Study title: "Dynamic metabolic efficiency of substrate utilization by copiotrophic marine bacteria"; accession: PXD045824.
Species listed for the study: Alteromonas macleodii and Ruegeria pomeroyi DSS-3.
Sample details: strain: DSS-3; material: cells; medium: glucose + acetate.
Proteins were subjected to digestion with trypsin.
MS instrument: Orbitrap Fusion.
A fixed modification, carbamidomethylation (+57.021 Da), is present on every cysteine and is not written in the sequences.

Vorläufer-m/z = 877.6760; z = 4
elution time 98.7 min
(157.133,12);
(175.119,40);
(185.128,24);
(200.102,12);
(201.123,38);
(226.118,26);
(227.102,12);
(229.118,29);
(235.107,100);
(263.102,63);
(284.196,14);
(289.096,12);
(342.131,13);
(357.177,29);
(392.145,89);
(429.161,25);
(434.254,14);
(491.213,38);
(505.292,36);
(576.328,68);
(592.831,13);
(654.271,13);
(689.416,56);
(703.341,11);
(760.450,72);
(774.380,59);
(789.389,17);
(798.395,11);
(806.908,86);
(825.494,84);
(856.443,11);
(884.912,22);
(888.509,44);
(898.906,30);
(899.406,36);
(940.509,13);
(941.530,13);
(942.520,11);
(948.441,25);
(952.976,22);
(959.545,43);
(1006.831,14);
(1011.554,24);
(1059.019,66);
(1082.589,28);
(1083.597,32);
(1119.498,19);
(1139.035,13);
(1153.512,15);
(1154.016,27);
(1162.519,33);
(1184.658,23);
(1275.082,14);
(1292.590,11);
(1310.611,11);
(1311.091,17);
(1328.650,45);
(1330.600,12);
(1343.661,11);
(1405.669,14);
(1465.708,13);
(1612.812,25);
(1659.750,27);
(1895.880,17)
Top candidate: DFEVIEGGPDRDITDHVPEDSPQAQALAAMKR
Confidence: 99%
Elemental formula: C149H235N43O53S; Theoretical neutral mass: 3506.6736 Da; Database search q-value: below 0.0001; Protein match: Transporter, Tim44 family (SPO3886, Q5LLN6); Species: Ruegeria pomeroyi; Measured neutral mass: 3506.675 Da; Residues whose order the peaks leave open: D1-F2, I5-D12, I13-D15, P18-S21, P22-Q23, M30-K31
Peak identities:
  157.133 AL-CO internal
  175.119 y1+
  185.128 AL internal
  200.102 QA internal
  201.123 EV-CO internal
  226.118 PQ internal
  227.102 PE internal
  229.118 EV internal
  235.107 a2+
  263.102 b2+
  342.131 PED internal
  357.177 IEGG internal
  392.145 b3+
  429.161 PEDS internal
  434.254 y3+
  491.213 b4+
  505.292 y4+
  576.328 y5+
  592.831 y11++
  654.271 PEDSPQ internal
  689.416 y6+
  760.450 y7+
  798.395 y15-NH3++
  806.908 y15++
  856.443 y16++
  888.509 y8+
  898.906 b16++
  899.406 b16++ iso1
  942.520 y9-NH3+
  948.441 b17++
  959.545 y9+
  1153.512 b21-H2O++
  1154.016 b21-NH3++
  1162.519 b21++
  1184.658 y11+
  1275.082 b23++
  1330.600 b12+
  1612.812 y15+
  1659.750 b15+
  1895.880 b17+